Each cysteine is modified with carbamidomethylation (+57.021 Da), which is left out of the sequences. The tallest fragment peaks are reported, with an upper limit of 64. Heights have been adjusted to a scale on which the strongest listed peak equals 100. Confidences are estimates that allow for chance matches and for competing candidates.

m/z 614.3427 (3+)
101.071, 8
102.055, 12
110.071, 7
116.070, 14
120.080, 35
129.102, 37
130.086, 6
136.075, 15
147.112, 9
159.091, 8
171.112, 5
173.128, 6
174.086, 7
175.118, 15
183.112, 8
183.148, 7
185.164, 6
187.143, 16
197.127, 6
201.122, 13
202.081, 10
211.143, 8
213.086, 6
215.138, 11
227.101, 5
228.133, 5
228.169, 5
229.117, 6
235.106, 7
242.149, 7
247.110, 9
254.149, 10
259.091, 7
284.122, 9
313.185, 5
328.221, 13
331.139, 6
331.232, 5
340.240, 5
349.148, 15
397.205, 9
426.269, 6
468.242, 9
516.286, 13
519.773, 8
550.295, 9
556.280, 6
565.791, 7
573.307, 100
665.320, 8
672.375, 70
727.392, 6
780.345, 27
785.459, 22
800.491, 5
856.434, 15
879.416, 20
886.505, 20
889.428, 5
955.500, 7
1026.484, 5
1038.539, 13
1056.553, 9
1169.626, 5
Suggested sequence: VKQLEEEVTLVGNNLR
Match probability: 98%
Modifications: none
Calculated monoisotopic mass: 1840.0054 Da
Error: +0.5 ppm
Explained intensity: 53%
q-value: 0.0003
Source protein: Tropomyosin-like (LOC116303629, A0A6P8IPS3)
Precursor neutral mass: 1840.006 Da
Stretches of unproven order: V1-K2, Q3-E6, N13-L15
Ions assigned: 573.307 [y5], 672.375 [y6], 785.459 [y7], 886.505 [y8], 187.143 [internal-TL-CO], 175.118 [y1], 856.434 [b7], 516.286 [y4], 201.122 [internal-VT], 1038.539 [b9-H2O], 102.055 [Imm-E], 215.138 [internal-TL], 1056.553 [b9], 211.143 [b2-NH3], 183.112 [internal-VT-H2O], 101.071 [Imm-Q], 519.773 [b9-H2O 2+], 259.091 [internal-EE], 242.149 [internal-QL], 955.500 [b8], 556.280 [y5-NH3], 173.128 [internal-VT-CO], 727.392 [b6], 197.127 [internal-TL-H2O], 229.117 [internal-EV], 1169.626 [b10], 228.133 [internal-NL], 228.169 [b2]

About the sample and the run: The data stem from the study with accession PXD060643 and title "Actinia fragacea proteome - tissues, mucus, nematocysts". Sample species: Actinia fragacea. The sample: extract: SDT buffer protein extract, trypsin digest. Digestion protease: trypsin. Mass spectrometer: Q Exactive HF.